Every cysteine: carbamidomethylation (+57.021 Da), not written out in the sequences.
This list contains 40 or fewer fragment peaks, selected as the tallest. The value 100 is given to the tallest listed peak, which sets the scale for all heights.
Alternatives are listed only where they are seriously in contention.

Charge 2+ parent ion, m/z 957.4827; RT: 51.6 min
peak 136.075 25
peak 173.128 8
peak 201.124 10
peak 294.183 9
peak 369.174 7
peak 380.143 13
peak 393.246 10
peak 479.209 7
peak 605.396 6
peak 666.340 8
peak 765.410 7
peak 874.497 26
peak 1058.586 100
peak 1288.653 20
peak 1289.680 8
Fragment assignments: 294.183 y2, 393.246 y3, 605.396 y5, 874.497 y8, 1058.586 y10, 1288.653 y12, 201.124 b2, 479.209 b4, 173.128 a2, 369.174 internal PGDV, 380.143 internal TYD, 136.075 immonium Y
Assignment: VTYDFTEPSPGDVIVFK
Probability correct: 99%
Other contenders: n/a
PTMs: none | Theoretical neutral mass: 1912.9458 Da | Precursor error: +2.6 ppm | Share of listed intensity explained: 92% | Bond coverage: 8 of 16 | From protein: Signal peptidase I (RAM_09960, A0A9R0NTS8) | Position in protein: 98-114 | Protein's organism: Amycolatopsis mediterranei | Order not fixed by the main ion series: V1-T2, Y3-D4, T6-E7, P8-S9, P10-D12, V13-I14, F16-K17

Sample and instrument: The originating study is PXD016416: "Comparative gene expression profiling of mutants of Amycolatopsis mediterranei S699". Organism: Amycolatopsis mediterranei S699. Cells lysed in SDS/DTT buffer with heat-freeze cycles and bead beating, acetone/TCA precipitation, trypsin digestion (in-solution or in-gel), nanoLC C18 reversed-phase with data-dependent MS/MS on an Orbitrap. The sample: material: cells. The enzyme used for digestion was trypsin. Measured on Q Exactive.